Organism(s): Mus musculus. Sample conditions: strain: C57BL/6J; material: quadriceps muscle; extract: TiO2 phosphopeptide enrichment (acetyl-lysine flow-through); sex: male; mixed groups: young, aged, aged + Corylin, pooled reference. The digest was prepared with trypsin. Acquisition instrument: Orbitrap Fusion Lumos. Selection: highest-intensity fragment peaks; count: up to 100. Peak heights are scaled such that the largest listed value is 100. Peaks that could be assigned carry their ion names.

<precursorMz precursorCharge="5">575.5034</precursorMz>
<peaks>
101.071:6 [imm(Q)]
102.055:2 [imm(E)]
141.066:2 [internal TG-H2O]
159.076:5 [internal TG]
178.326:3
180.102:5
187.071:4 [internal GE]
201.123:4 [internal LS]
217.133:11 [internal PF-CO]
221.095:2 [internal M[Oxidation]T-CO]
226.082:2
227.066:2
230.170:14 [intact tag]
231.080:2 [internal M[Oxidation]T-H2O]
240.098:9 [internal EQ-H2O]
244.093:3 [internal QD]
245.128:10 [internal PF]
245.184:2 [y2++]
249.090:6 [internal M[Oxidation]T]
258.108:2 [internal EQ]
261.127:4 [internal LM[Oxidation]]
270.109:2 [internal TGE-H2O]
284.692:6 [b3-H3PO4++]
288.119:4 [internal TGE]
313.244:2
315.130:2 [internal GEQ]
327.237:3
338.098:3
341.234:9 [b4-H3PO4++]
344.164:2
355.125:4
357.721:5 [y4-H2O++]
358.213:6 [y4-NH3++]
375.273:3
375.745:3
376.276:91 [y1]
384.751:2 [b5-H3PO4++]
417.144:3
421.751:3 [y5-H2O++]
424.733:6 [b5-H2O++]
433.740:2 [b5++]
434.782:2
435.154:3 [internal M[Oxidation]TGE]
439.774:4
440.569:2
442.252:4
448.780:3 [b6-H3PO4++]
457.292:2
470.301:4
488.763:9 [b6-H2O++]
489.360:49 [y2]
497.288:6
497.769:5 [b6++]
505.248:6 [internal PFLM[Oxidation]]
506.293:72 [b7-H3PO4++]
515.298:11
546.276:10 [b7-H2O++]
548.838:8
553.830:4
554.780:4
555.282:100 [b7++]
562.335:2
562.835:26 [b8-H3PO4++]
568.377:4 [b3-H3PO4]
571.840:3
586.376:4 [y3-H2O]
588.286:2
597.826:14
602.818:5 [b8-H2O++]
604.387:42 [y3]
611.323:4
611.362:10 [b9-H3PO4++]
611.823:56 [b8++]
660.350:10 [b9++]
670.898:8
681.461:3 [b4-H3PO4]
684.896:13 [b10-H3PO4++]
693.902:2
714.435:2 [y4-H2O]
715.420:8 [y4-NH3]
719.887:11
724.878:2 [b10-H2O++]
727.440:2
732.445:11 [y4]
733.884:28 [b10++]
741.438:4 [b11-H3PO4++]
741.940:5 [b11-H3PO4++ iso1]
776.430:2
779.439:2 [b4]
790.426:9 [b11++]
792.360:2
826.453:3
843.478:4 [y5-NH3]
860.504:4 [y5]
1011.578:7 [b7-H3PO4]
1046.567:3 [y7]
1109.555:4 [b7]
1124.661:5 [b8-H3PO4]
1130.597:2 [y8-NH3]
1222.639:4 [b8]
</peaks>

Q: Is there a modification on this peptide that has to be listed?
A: Yes, namely a TMT 6/10/11-plex tag on the N-terminus, phosphorylation on S3, oxidation on M12 and a TMT 6/10/11-plex tag on K20.

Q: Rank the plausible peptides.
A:
  [TMT6plex]-RLS[Phospho]LSQDLPFLM[Oxidation]TGEQQDLK[TMT6plex] (0.99)

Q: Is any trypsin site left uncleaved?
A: The count is 1, after R1.

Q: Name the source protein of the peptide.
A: Isoform 3 of Titin (Ttn, A2ASS6-3), residues 4718 to 4737.

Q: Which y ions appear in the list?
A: y1, y2, y3, y4, y5 and y7.